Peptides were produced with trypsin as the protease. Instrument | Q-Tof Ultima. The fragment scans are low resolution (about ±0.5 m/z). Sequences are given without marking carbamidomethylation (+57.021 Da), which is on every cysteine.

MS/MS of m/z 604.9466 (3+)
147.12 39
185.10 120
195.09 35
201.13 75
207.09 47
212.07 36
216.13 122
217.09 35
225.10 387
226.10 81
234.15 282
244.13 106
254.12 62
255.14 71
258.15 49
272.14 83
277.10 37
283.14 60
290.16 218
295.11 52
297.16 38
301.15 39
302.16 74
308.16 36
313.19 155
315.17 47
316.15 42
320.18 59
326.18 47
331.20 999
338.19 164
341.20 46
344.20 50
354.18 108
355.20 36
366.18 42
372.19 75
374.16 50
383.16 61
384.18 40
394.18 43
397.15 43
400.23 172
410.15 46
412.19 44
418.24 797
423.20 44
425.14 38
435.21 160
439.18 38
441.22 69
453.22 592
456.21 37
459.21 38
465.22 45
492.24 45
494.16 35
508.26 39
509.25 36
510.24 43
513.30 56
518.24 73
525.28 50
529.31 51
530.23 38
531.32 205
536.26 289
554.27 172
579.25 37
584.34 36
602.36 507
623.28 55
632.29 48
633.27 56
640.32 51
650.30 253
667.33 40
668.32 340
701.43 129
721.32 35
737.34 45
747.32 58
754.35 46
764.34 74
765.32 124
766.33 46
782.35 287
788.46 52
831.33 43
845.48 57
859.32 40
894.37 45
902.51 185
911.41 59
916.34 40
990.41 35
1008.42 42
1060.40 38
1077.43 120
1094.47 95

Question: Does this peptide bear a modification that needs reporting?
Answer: No, nothing to report.

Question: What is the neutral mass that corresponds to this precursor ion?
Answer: 1811.818 Da, the result of (m/z minus 1.00728) times 3.

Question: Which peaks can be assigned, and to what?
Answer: y1 = 147.12 | y2 = 234.15 | y3 = 331.20 | y4 = 418.24 | y5 = 531.32 | y6 = 602.36 | y7 = 701.43 | y8 = 788.46 | y9 = 845.48 | y9^2 = 423.20 | y10 = 902.51 | b2 = 225.10 | b3 = 338.19 | b4 = 453.22 | b5 = 554.27 | b6 = 668.32 | b7 = 782.35 | b8 = 911.41 | y2-H2O = 216.13 | y3-H2O = 313.19 | y4-H2O = 400.23 | y6-H2O = 584.34 | b2-H2O = 207.09 | b3-H2O = 320.18 | b4-H2O = 435.21 | b5-H2O = 536.26 | b6-H2O = 650.30 | b7-H2O = 764.34 | b7-NH3 = 765.32 | b8-NH3 = 894.37 | b11-H2O = 1094.47 | b7-NH3 isotope = 766.33

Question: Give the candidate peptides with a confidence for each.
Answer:
1. HSLDTNNEGGSVAISPSK - confident